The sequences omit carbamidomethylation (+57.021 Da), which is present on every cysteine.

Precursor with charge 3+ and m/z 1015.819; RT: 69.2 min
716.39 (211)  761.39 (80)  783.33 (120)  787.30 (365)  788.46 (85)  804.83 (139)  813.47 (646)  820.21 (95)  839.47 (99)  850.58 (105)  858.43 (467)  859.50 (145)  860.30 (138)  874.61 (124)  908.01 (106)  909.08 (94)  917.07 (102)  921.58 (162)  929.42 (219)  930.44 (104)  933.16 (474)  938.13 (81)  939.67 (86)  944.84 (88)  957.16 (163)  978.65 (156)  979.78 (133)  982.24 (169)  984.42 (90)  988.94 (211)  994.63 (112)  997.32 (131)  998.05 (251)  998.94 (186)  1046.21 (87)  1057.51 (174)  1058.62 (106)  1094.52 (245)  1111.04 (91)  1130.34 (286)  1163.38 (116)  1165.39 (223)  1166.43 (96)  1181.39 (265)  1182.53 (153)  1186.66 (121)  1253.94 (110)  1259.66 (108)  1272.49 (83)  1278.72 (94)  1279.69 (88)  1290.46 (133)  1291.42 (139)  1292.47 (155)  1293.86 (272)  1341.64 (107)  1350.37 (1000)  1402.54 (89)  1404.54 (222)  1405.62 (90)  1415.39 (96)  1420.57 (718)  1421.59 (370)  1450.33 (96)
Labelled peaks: y6 (716.39), y7 (787.30), y7 13C (788.46), y16(2+) (813.47), y8 (858.43), y8 13C (859.50), y9 (929.42), y19(2+) (933.16), y11 (1057.51), y11 13C (1058.62), b22(2+) (1094.52), b11-H2O (1163.38), b24(2+) (1165.39), b11 (1181.39), b11 13C (1182.53), y12 (1186.66), y26(2+) (1278.72), b27(2+) (1350.37), b14-H2O (1402.54), b14 (1420.57), b14 13C (1421.59), b29(2+) (1450.33)
Peptide matches:
1) VNEFGFGGEDEPAAPQTLEGAAAAQQIEAK - 90%
Modified residues: none | Chemical formula: C132H201N35O48 | Monoisotopic mass: 3044.4363 Da | Share of listed intensity explained: 54% | Precursor neutral mass: 3044.435 Da

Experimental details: Only two runs are present: one labelled as a control and one labelled 'PDSSalt', probably a salt treatment or a different sample type. Proteins were digested with trypsin. The experiment used CID for fragmentation. Expect fragment mass errors of up to 0.5 m/z.